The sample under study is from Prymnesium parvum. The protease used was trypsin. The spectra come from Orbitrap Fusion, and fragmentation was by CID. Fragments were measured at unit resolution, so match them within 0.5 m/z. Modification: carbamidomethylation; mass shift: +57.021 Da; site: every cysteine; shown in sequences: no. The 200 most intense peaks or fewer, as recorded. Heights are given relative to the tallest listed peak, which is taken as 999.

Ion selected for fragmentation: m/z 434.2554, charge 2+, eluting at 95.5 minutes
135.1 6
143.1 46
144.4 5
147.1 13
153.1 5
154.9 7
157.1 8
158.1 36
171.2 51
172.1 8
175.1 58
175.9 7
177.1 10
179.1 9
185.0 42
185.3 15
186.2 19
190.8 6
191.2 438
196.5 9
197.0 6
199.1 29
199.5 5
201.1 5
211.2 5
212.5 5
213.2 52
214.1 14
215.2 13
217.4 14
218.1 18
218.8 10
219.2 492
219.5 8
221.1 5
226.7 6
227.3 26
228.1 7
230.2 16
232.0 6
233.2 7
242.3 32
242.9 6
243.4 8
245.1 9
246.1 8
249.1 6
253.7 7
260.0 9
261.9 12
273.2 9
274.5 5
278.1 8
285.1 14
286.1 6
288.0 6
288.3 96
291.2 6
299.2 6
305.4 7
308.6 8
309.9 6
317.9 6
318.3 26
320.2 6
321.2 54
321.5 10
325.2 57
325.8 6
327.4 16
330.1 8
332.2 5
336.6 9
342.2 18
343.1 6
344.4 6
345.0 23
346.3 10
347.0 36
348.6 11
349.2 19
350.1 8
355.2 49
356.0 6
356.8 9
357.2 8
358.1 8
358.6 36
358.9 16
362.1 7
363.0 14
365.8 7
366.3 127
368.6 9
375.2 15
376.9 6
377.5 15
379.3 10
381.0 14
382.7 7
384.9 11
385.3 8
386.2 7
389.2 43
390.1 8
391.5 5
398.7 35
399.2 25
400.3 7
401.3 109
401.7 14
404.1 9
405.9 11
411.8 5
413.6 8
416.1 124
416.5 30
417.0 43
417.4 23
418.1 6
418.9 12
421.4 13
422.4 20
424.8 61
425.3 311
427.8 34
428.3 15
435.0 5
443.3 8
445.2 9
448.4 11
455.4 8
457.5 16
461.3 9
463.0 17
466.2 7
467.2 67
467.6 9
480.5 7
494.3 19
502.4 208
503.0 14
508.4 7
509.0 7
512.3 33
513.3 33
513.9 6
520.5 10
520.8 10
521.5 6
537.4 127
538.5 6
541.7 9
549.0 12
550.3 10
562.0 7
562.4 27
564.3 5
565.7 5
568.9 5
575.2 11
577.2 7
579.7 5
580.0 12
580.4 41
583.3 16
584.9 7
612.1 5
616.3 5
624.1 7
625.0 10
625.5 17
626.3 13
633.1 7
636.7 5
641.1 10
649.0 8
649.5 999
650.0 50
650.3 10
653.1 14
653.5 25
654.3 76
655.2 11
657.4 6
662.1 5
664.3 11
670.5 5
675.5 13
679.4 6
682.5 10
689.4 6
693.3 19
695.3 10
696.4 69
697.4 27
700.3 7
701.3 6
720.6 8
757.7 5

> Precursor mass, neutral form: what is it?
866.496 Da. Working: subtract the proton mass 1.00728 from the m/z, then multiply by 2.

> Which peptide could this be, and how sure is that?
AFFTLLR
Match probability: 99%

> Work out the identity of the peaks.
158.1 [y1-NH3] | 175.1 [y1] | 191.2 [a2] | 219.2 [b2] | 288.3 [y2] | 325.2 [y5^2] | 366.3 [b3] | 398.7 [y6^2] | 401.3 [y3] | 425.3 [precursor-H2O^2] | 502.4 [y4] | 562.4 [b5-H2O] | 580.4 [b5] | 649.5 [y5]

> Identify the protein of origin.
Uncharacterized protein (AB1Y20_003898, A0AB34J612), residues 16 to 22.

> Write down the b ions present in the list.
b2, b3 and b5.